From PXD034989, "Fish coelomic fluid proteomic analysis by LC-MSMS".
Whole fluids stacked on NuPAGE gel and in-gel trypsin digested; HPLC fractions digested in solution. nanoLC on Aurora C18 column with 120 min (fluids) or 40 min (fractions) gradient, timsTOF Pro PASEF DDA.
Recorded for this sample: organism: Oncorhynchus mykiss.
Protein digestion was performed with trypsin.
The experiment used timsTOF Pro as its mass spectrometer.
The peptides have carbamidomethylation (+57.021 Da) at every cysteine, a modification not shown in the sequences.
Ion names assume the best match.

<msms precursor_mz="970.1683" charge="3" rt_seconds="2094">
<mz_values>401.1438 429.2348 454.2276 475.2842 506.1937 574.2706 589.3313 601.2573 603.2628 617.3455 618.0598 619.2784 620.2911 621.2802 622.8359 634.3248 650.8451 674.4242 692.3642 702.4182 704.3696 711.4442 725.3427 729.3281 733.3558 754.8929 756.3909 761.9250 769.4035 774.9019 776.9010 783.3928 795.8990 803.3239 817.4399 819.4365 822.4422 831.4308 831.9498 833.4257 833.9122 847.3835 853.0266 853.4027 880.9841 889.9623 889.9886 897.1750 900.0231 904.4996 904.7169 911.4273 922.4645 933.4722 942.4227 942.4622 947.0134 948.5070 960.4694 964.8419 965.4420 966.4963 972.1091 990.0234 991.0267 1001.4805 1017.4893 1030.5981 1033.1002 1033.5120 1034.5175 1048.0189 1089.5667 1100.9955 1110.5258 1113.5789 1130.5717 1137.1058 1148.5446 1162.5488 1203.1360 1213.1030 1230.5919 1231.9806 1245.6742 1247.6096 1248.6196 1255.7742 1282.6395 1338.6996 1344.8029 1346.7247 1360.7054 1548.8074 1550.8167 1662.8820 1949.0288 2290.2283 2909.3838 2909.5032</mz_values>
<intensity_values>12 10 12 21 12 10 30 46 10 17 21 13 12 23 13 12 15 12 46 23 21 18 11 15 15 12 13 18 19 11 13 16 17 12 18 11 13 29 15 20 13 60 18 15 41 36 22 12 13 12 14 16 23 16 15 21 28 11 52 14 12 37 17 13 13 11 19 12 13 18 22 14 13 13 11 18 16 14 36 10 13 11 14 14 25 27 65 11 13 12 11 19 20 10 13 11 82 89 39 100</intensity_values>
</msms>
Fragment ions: 475.2842 y4, 589.3313 y5, 702.4182 y6, 817.4399 y7, 1033.5120 y9, 1148.5446 y10, 1247.6096 y11, 1360.7054 y12, 833.4257 y15^2, 889.9623 y16^2, 1949.0288 y18, 2290.2283 y21, 1245.6742 y23^2, 506.1937 b5, 619.2784 b6, 847.3835 b8, 960.4694 b9, 1017.4893 b10, 1130.5717 b11, 1548.8074 b15, 1230.5919 y11-17, 966.4963 y18-17^2, 1137.1058 y21-17^2, 401.1438 b4-18, 601.2573 b6-18, 942.4622 b9-18, 429.2348 int. SILD, 1034.5175 y9 isotope
Call: DATMSILDIGLLTGFIVDTDDLNQLSK
P(correct): 99%
Modified residues: none
Elemental formula: C127H210N30O45S
Theoretical neutral mass: 2907.4787 Da
Error: +1.5 ppm
Explained intensity: 39%
Bond coverage: 16 of 26
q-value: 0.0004
Neutral mass: 2907.483 Da
Residues whose order the peaks leave open: D1-M4, L7-D8, T13-F15, T19-D20, Q24-K27